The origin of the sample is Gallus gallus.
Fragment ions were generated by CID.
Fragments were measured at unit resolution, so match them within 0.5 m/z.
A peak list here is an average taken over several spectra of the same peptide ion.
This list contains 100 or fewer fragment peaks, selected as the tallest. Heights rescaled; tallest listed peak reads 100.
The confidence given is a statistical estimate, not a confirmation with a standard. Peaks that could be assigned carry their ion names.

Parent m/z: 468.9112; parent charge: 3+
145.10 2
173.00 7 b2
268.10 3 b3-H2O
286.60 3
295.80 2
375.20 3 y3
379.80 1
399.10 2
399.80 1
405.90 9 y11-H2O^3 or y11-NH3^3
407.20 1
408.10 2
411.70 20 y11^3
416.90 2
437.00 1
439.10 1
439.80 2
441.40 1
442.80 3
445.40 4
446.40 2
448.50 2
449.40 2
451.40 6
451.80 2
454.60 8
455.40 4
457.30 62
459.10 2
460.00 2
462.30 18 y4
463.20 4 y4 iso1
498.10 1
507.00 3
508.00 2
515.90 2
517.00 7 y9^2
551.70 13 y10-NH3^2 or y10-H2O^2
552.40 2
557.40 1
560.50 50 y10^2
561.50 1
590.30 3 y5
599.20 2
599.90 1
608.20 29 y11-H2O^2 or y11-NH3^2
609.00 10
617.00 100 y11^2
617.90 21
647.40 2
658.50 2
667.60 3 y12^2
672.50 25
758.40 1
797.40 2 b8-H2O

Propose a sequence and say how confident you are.
  ATISRDNGQSTVR	99%

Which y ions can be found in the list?
y3, y4, y5, y9, y10, y11 and y12.